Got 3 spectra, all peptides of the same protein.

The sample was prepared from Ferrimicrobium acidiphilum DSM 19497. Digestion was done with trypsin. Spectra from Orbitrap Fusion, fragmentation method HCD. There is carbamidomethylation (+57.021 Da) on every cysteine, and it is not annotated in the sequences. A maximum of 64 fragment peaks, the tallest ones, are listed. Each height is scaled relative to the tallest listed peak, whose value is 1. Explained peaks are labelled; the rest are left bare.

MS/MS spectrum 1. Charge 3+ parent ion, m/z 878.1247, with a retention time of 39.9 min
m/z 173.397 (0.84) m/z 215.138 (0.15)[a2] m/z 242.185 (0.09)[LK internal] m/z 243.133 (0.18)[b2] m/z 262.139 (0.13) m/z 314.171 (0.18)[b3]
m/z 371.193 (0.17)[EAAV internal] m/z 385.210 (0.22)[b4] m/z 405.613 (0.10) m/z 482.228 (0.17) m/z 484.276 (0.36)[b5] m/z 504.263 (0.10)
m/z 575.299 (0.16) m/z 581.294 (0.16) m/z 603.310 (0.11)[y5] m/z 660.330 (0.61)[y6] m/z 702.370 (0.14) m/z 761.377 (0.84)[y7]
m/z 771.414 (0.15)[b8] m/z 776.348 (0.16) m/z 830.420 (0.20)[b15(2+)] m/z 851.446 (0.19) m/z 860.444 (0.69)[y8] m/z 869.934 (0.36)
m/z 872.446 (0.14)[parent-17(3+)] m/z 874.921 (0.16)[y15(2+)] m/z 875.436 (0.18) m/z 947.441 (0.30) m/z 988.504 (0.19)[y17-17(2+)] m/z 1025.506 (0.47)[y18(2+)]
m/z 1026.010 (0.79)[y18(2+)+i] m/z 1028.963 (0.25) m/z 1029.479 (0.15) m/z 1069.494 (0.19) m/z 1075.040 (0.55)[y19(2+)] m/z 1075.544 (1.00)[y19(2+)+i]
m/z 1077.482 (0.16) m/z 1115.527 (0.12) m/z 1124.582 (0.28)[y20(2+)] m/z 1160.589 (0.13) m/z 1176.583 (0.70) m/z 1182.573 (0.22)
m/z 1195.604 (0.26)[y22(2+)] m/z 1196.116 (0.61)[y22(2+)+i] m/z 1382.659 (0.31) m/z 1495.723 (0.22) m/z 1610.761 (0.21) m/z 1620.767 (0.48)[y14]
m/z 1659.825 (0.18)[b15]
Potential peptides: {"IEAAVVGMLKPEYEEIVTGEAEVR": "almost certain, 99%"}

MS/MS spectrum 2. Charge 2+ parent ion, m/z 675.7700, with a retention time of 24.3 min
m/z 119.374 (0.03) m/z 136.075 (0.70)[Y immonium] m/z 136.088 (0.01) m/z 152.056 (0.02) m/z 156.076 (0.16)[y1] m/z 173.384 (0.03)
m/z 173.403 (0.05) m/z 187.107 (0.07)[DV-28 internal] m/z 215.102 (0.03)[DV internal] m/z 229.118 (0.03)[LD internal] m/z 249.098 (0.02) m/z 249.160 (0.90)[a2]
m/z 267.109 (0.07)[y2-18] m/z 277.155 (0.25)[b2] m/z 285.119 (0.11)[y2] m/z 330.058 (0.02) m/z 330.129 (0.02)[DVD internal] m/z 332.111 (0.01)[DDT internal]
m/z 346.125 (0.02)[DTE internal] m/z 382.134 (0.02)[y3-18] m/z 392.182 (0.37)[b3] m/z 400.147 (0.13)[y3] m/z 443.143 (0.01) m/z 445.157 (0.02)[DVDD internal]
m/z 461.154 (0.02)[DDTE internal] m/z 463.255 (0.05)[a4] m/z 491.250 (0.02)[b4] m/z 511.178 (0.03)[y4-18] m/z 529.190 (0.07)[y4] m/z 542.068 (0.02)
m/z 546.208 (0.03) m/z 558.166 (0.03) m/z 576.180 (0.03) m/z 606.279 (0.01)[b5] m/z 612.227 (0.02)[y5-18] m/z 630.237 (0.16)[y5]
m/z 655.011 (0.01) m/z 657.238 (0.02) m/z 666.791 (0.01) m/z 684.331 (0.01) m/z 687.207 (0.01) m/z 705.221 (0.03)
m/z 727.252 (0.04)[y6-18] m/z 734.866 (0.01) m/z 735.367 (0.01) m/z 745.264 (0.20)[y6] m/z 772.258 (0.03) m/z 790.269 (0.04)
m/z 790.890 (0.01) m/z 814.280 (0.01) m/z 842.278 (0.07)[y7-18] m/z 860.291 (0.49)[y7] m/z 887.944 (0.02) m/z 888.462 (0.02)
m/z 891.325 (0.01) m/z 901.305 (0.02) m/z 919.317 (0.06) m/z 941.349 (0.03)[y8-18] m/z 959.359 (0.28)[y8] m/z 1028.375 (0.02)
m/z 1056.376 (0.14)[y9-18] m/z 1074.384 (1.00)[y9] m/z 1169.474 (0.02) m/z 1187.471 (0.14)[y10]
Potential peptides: {"YLDVDDTEDEH": "almost certain, 99%"}

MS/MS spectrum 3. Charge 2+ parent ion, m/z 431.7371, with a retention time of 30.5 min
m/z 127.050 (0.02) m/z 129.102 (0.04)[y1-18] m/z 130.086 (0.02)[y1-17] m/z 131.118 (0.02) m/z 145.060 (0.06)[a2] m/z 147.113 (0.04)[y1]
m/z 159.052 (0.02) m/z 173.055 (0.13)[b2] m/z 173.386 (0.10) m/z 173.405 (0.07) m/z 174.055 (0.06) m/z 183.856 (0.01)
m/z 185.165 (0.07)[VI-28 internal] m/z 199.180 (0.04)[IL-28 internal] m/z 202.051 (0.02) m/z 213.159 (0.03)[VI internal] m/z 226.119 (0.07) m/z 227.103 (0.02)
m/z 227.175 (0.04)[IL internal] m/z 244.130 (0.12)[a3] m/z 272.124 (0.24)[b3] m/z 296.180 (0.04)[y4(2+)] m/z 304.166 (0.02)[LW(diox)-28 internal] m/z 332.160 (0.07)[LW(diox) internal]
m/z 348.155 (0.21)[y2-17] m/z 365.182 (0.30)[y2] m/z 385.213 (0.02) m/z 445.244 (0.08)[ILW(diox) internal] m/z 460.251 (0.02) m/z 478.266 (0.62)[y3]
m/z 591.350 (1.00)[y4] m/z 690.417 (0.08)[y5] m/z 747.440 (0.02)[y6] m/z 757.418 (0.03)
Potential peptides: {"DGVILW(diox)K": "highly likely, 90%"}

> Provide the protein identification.
Translation initiation factor IF-2 (infB, A0A0D8FYI4).

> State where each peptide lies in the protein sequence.
YLDVDDTEDEH (402-412), IEAAVVGMLKPEYEEIVTGEAEVR (809-832), DGVILWK (864-870).

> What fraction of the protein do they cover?
Coverage 5% (42/919 residues).